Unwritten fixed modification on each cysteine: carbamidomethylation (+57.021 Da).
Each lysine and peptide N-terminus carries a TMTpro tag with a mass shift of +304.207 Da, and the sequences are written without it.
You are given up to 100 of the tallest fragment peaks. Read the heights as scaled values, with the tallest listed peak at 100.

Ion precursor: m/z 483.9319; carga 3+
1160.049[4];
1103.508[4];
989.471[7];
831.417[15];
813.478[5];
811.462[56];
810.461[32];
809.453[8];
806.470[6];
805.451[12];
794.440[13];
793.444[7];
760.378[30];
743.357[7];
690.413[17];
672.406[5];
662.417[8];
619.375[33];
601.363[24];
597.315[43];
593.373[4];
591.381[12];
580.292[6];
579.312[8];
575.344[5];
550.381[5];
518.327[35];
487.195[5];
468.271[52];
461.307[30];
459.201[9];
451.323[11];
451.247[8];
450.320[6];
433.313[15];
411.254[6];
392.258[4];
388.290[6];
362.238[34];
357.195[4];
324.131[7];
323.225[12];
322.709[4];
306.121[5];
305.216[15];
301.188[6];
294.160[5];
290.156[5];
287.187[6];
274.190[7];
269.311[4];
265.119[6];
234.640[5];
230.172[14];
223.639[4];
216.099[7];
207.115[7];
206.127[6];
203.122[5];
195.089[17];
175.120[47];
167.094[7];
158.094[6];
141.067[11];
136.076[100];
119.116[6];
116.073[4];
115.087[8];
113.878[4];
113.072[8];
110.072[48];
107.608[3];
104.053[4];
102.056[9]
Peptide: GVGTAYEGHVR
Match confidence: 99%
Other candidates: none in contention
Elemental formula: C57[13C]7H101N17[15N]2O19; Theoretical neutral mass: 1448.7697 Da; Mass error: +2.9 ppm; Intensity explained: 68%; Bonds covered: 10 of 10; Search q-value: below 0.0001; Precursor neutral mass: 1448.774 Da
Assigned peaks:
175.120 y1
274.190 y2
411.254 y3
206.127 y3²⁺
468.271 y4
234.640 y4²⁺
597.315 y5
760.378 y6
831.417 y7
989.471 y9
362.238 b1
461.307 b2
518.327 b3
619.375 b4
690.413 b5
158.094 y1-NH3
451.247 y4-NH3
579.312 y5-H2O
580.292 y5-NH3
290.156 y5-H2O²⁺
743.357 y6-NH3
601.363 b4-H2O
672.406 b5-H2O
433.313 a2
591.381 a4
662.417 a5
167.094 internal GH-CO
195.089 internal GH
294.160 internal GHV
306.121 internal EGH-H2O
324.131 internal EGH
487.195 internal YEGH
102.056 Imm-E
110.072 Imm-H
136.076 Imm-Y
305.216 intact tag

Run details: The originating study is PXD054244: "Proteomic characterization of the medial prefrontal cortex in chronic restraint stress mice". The origin of the sample is Mus musculus. Experimental condition: material: medial prefrontal cortex. Digestion of the proteins employed trypsin. Mass spectrometer: Orbitrap Fusion Lumos.